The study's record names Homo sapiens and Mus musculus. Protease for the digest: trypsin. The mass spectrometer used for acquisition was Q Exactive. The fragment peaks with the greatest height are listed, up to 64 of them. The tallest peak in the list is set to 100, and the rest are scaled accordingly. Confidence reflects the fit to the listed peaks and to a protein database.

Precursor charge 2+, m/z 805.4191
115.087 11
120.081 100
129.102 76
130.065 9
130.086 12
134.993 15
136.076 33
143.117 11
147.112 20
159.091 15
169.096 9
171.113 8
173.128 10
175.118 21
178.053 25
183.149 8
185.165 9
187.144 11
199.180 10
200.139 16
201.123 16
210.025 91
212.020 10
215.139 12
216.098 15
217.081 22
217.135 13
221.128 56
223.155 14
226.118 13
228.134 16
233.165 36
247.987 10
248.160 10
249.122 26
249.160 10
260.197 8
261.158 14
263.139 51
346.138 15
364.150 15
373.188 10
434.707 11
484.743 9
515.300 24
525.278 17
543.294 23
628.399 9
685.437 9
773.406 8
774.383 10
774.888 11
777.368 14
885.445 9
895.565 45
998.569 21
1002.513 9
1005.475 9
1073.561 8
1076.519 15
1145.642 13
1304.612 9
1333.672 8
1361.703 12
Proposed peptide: TFDTFCPLGPALVTK (very high, 99%)
Mods: none; Formula: C75H116N16O21S; Calculated mass: 1608.8222 Da; Bonds covered: 9 of 14; Observed mass: 1608.824 Da; Order taken from the database: T1-F2, P7-L8, P10-V13
Annotation:
120.081 → Imm-F
129.102 → y1-H2O
221.128 → a2
895.565 → y9
249.122 → b2
998.569 → y10
147.112 → y1
364.150 → b3
346.138 → b3-H2O
1145.642 → y11
226.118 → int(GPA)
130.086 → y1-NH3
1361.703 → y13
248.160 → y2
685.437 → y7
628.399 → y6